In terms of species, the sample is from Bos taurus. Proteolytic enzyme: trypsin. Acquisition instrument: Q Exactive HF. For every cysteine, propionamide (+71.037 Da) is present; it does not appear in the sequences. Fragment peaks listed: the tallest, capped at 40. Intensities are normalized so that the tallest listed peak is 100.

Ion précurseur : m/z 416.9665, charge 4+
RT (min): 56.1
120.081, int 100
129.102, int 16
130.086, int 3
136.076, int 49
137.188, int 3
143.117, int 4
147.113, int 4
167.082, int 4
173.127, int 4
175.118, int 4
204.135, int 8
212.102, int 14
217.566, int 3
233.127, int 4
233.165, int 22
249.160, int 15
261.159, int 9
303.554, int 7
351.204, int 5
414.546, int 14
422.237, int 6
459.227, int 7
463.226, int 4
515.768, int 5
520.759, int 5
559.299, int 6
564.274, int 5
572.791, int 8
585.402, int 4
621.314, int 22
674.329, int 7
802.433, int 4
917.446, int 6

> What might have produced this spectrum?
FLYPNIDKDHAFGK (confidence 0.99)

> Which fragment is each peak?
147.113	y1
204.135	y2
351.204	y3
422.237	y4
559.299	y5
674.329	y6
917.446	y8
459.227	y8²⁺
515.768	y9²⁺
572.791	y10²⁺
621.314	y11²⁺
414.546	y11³⁺
261.159	b2
129.102	y1-H2O
130.086	y1-NH3
564.274	y10-NH3²⁺
233.165	a2
212.102	int. PN
120.081	imm F
136.076	imm Y

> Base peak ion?
The ion at m/z 120.081 is imm F, corresponding to the immonium ion of phenylalanine.

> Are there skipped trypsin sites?
1 (after K8).

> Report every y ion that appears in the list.
y1, y2, y3, y4, y5, y6, y8, y9, y10 and y11.

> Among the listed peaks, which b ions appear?
b2.